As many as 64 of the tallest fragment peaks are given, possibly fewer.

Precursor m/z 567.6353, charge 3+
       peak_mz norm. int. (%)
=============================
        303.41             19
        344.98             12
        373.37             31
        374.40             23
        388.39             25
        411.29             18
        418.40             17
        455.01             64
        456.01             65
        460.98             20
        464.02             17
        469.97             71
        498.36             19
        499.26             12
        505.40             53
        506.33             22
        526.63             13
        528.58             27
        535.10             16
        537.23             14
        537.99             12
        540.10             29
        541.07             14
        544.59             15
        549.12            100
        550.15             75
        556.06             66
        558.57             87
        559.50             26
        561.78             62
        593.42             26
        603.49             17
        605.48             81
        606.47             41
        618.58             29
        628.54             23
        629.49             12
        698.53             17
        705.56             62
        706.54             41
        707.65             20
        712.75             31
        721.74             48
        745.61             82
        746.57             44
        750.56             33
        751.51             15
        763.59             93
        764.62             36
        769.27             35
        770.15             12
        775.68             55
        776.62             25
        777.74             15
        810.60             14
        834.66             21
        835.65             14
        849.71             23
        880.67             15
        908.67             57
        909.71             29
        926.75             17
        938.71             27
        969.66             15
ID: LKQEEFYGTPTFLK
P(correct): 99%
Chemical formula: C81H121N17O23; Precursor mass error: +1.1 ppm; Observed mass: 1699.884 Da
Peak assignments:
605.48,y5
303.41,y5++
763.59,y7 +GT
926.75,y8 +Y
464.02,y8++
628.54,b5
775.68,b6 +F
388.39,b6++
938.71,b7 +Y
469.97,b7++
498.36,b8++ +G
549.12,b9++ +T
721.74,b12++ +PTF
460.98,b7-H2O++
561.78,prec-H2O+++
606.47,y5 M+1
629.49,b5 M+1
764.62,y7 M+1
776.62,b6 M+1

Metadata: Sample: Selaginella moellendorffii. Co-fractionation mass spectrometry of a native protein extract from the spike moss Selaginella moellendorffii to discover conserved protein complexes. One extract from green tissue was separated by size exclusion chromatography and by a triple-column ion exchange series, and each fraction was analysed by LC-MS/MS. Sample details: run type: fraction series; material: green tissue; extract: native protein extract, size exclusion chromatography; fraction: SEC fraction 04. Protein cleavage by trypsin. The measurements were made on Orbitrap Fusion Lumos. Fragment m/z values are accurate only to about 0.5.